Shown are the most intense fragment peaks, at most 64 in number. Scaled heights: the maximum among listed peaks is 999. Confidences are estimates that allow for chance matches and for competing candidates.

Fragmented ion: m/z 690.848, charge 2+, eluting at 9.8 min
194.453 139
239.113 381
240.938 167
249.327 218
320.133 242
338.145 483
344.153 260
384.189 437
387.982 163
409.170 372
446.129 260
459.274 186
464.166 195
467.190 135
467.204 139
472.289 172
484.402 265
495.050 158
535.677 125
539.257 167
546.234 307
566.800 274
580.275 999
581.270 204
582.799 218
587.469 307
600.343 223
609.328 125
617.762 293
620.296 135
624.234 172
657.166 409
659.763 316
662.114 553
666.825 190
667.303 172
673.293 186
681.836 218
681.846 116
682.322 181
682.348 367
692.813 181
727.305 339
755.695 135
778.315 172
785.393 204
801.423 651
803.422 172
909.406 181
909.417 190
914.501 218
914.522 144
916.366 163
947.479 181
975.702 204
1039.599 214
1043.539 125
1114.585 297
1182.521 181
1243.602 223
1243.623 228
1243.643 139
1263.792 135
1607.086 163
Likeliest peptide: HEAEISNQPLSR, 99%
Mods: none
Explained intensity: 31%
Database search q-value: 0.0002
Organism: Mus musculus
Fragment ions: 239.113: a2 | 320.133: b3-H2O | 338.145: b3 | 467.190: b4 | 472.289: y4 | 580.275: b5 | 600.343: y5 | 667.303: b6 | 681.846: prec-H2O²⁺ | 682.322: prec-NH3²⁺ | 801.423: y7 | 909.406: b8 | 914.501: y8 | 1043.539: y9 | 1114.585: y10 | 1243.623: y11

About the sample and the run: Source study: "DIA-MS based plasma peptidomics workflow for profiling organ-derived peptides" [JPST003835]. The origin of the sample is Mus musculus. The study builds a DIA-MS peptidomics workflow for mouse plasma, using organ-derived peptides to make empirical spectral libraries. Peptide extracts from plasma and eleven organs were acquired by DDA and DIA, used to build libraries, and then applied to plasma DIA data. Sample conditions: material: pancreas; extract: endogenous peptide extract. Protease: none. The mass spectrometer was timsTOF HT.